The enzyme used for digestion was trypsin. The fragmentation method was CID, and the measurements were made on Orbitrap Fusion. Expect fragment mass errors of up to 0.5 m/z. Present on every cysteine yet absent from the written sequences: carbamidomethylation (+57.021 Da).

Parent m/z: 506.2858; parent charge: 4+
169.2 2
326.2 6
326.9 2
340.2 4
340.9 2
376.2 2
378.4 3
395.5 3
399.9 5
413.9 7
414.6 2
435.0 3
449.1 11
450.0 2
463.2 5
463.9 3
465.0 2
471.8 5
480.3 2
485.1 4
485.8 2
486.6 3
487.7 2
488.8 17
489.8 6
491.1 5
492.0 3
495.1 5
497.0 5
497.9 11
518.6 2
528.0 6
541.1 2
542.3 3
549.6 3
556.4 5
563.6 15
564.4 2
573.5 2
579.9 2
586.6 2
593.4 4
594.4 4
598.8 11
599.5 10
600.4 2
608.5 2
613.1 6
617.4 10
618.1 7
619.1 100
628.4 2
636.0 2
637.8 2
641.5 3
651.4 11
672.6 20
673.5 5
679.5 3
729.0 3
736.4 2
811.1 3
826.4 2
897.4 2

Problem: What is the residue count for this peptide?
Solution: The peptide has 18 residues.

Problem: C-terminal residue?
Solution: It is lysine (K).

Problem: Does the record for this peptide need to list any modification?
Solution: Negative.

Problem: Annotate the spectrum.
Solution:
* 528.0 = y9++
* 563.6 = y10++
* 598.8 = y11++
* 619.1 = y16+++
* 641.5 = y6
* 651.4 = y17+++ or a6
* 672.6 = y12++
* 679.5 = b6
* 729.0 = y13++
* 826.4 = b7

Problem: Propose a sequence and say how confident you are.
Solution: APPHYIFAAEQRPLIGNK
Conf.: very strong

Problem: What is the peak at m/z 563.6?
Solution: The identity of the m/z 563.6 peak is y10++: the last 10 residues (AEQRPLIGNK), charge 2+.

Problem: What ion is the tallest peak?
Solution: Peak m/z 619.1 -> y16+++: the last 16 residues (PHYIFAAEQRPLIGNK), charge 3+.

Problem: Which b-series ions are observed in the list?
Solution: b6 and b7.

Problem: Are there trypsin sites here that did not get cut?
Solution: No.